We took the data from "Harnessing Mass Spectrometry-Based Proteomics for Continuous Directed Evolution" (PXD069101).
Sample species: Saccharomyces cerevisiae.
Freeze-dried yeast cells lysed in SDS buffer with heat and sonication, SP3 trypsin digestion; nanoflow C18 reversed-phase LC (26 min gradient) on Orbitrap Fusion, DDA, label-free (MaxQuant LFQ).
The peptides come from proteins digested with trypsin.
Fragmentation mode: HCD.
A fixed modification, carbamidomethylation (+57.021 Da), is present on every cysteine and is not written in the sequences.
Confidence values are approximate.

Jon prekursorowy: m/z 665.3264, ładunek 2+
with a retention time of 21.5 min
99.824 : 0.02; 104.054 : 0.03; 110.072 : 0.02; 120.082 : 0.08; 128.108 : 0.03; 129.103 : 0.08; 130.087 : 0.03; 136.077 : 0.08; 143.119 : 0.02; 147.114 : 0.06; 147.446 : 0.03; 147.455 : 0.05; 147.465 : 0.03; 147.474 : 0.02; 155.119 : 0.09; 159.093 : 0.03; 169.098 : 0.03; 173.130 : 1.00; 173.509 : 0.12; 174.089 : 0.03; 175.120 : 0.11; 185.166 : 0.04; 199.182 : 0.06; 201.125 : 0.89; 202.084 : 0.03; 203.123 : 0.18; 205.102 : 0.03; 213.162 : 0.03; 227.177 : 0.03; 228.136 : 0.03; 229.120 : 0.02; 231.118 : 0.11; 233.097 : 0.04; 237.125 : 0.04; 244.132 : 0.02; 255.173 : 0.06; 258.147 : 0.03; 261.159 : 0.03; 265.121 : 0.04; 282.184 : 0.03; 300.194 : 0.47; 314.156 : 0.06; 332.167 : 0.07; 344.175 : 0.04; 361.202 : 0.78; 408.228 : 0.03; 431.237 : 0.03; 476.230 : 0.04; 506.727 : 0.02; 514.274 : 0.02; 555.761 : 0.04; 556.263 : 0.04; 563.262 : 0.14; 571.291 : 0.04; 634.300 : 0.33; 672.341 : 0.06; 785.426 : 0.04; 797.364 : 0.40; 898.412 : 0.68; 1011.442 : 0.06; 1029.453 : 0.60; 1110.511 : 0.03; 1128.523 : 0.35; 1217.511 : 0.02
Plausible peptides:
  NSDDLITYFNK	probable
Elemental formula: C59H88N14O21; Theoretical neutral mass: 1328.6248 Da; Precursor error: +10.1 ppm; Bond coverage: 7 of 10; Neutral mass: 1328.638 Da; Order not fixed by the main ion series: N1-S2, D3-L5
Fragment assignments:
ion	m/z
y1	147.11
y2	261.16
y3	408.23
y4	571.29
y5	672.34
y6	785.43
b2	202.08
y1-18	129.10
y1-17	130.09
y2-17	244.13
a2	174.09
F immonium	120.08
Y immonium	136.08